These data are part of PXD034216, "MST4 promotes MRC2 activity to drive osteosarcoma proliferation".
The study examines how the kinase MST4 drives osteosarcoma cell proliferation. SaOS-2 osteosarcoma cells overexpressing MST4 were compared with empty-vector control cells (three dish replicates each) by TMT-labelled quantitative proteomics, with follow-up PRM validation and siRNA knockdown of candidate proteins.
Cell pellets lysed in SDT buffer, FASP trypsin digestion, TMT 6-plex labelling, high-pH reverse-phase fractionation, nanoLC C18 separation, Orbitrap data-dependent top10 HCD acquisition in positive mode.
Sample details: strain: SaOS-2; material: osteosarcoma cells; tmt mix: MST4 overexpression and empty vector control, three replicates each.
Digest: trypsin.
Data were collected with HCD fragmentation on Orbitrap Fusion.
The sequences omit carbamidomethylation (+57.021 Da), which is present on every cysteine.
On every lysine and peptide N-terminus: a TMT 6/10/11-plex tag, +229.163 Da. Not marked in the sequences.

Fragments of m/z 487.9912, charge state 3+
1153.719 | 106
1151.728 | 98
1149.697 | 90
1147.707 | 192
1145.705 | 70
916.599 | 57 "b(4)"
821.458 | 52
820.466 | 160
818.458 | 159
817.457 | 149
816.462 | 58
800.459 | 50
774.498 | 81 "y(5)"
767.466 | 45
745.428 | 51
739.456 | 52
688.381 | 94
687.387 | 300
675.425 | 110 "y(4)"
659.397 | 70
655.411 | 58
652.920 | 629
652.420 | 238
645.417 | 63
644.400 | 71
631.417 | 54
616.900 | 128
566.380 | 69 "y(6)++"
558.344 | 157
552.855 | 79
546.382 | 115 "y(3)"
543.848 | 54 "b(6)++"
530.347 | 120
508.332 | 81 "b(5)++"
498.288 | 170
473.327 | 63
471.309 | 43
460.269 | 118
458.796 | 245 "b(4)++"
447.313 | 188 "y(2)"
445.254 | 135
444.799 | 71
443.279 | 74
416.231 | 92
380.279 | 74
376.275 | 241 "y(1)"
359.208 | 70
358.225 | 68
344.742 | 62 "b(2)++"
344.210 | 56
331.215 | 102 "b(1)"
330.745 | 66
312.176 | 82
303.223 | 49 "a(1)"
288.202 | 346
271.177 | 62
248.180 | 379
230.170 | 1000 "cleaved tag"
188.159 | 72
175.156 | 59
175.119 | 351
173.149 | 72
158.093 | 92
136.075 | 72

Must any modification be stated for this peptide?
None.

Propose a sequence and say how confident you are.
TKVEVAK - 99%